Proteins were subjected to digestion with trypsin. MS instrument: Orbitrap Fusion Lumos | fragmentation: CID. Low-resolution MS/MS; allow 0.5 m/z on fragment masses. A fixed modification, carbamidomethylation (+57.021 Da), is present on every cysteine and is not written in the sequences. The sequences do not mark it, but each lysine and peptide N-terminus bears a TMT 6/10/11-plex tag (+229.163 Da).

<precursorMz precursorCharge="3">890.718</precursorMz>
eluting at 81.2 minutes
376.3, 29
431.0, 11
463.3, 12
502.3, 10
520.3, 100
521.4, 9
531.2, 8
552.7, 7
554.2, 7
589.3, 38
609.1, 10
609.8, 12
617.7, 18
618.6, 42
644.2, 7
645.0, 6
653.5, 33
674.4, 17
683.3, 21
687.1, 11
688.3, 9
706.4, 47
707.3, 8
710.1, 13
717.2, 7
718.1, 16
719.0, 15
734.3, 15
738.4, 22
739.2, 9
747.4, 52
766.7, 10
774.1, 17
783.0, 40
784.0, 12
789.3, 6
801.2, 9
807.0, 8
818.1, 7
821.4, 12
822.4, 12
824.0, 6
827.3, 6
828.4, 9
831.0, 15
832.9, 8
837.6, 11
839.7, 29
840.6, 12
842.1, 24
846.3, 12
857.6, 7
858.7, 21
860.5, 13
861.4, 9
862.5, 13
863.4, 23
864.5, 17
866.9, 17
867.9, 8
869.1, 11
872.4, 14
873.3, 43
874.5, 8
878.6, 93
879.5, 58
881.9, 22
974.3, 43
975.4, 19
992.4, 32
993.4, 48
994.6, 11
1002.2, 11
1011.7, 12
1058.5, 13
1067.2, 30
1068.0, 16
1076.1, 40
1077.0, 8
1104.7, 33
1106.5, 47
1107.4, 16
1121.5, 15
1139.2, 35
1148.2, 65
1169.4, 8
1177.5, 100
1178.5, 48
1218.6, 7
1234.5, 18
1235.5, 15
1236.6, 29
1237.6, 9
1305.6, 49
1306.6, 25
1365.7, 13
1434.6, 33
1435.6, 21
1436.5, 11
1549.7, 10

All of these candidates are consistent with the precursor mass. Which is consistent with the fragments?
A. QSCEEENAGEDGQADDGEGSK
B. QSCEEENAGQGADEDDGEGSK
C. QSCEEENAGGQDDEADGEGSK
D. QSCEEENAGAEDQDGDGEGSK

QSCEEENAGAEDQDGDGEGSK, listed as D. Totals of matched b and y ions: 16 for A, 16 for B, 16 for C and 26 for D.

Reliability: very strong
What each peak is: y3 at 520.3; b8 at 1177.5; y7 at 878.6; b20^2 at 1148.2; y7 iso1 at 879.5; y13^2 at 747.4; b10 at 1305.6; y8 at 993.4; b8 iso1 at 1178.5; b7 at 1106.5; y5 at 706.4; y10^2 at 618.6; y14^2 at 783.0; b18^2 at 1076.1; b20-18^2 at 1139.2; b11 at 1434.6; b10^2 at 653.5; b19^2 at 1104.7; b6 at 992.4; y1 at 376.3; y15^2 or b13^2 at 839.7; y10 at 1236.6; b10 iso1 at 1306.6; b5 at 863.4; b11 iso1 at 1435.6; y11^2 at 683.3; b9 at 1234.5; b7 iso1 at 1107.4; b11^2 at 718.1; y9 at 1121.5; b9 iso1 at 1235.5; b4 at 734.3; y11 at 1365.7; b5-17 at 846.3; b17^2 at 1011.7; y6 at 821.4; y2 at 463.3; y8 iso1 at 994.6; y3-18 at 502.3; b12 at 1549.7; y3 iso1 at 521.4; y10 iso1 at 1237.6; y5 iso1 at 707.3; b10-18^2 at 644.2; y10-18 at 1218.6; b4-17 at 717.2